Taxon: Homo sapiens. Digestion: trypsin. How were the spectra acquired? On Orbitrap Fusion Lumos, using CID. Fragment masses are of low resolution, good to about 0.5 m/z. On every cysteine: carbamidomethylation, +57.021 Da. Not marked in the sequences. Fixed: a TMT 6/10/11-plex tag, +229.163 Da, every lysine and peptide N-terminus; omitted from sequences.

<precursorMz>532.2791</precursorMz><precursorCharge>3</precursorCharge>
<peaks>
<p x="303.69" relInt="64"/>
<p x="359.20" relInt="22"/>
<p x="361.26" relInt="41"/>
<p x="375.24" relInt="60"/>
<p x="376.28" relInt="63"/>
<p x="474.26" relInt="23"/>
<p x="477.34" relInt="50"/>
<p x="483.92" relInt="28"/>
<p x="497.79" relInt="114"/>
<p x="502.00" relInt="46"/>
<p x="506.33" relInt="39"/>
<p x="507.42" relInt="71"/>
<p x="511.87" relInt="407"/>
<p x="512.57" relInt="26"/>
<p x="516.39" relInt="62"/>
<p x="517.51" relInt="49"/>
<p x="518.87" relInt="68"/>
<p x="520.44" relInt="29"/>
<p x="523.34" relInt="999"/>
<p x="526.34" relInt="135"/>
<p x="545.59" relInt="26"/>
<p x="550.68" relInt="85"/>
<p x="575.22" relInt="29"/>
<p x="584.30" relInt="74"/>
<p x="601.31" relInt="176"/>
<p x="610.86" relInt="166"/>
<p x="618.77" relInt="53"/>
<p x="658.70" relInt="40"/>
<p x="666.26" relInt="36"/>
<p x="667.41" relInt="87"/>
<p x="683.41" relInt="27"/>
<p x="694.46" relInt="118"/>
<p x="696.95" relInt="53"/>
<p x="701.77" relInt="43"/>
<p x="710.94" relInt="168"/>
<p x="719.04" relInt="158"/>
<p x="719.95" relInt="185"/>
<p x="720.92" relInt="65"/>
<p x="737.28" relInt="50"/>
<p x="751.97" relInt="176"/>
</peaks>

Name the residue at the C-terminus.
Arginine [R].

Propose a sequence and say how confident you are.
EFCATRPELSR
Est. probability: 99%

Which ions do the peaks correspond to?
375.24 y3+; 601.31 y5+; 618.77 y10++; 359.20 b1+; 506.33 b2+; 666.26 b3+; 737.28 b4+; 497.79 b6++; 610.86 b8++; 667.41 b9++; 710.94 b10++; 526.34 precursor-H2O+++

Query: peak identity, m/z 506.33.
What appears at m/z 506.33 is b2+, namely the first 2 residues (EF), charge 1+.

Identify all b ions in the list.
b1, b2, b3, b4, b6, b8, b9 and b10.